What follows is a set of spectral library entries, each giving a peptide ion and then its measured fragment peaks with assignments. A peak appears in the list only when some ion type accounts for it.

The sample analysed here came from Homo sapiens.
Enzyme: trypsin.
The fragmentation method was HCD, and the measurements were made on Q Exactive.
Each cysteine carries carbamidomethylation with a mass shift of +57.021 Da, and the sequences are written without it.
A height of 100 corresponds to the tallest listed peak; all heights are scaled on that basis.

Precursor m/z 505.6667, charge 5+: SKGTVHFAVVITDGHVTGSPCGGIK
[147.1129, 64][y1] [216.1349, 20][b2] [237.1361, 14][b5++] [258.1447, 58][int. GTV] [260.1956, 16][y2] [275.0807, 67][int. CGG] [310.1117, 18][int. DGH] [316.1650, 53][y6++]
[372.1317, 18][int. PCGG] [374.2402, 100][y4] [395.2041, 20][int. GTVH] [409.1819, 16][int. DGHV] [411.1585, 40][int. TDGH] [414.7211, 18][b8++] [464.2592, 22][b9++] [513.7933, 12][b10++]
[534.2727, 69][y5] [610.3317, 45][b6] [631.3260, 55][y6] [775.3752, 17][y8] [828.4223, 16][b8] [876.4210, 27][y9] [927.5021, 19][b9] [1026.5636, 18][b10]
Confidence in the match: 0.99